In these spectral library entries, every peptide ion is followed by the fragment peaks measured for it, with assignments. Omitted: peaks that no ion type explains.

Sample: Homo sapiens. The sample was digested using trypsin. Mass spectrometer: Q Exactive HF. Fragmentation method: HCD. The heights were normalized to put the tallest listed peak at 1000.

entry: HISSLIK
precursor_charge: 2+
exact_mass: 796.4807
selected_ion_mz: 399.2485
data:
  129.102: 1000  # y1-H2O
  130.086: 864  # y1-NH3
  147.113: 942  # y1
  260.197: 376  # y2
  338.182: 389  # b3
  407.204: 485  # b4-H2O
  425.215: 669  # b4
  460.313: 288  # y4
  510.308: 303  # a5
  520.288: 725  # b5-H2O
  538.299: 889  # b5
  651.387: 196  # b6
Confidence: 0.85
Also possible: HLSSLIK, 0.05

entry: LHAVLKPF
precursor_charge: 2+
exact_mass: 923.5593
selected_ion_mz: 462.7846
data:
  120.081: 245  # immonium F
  223.155: 307  # a2
  251.150: 997  # b2
  263.139: 1000  # y2
  284.197: 190  # internal AVL
  308.171: 131  # internal HAV
  322.187: 427  # b3
  391.234: 117  # y3
  406.245: 439  # y7^2
  421.256: 230  # b4
  674.424: 120  # y6
Confidence: 0.90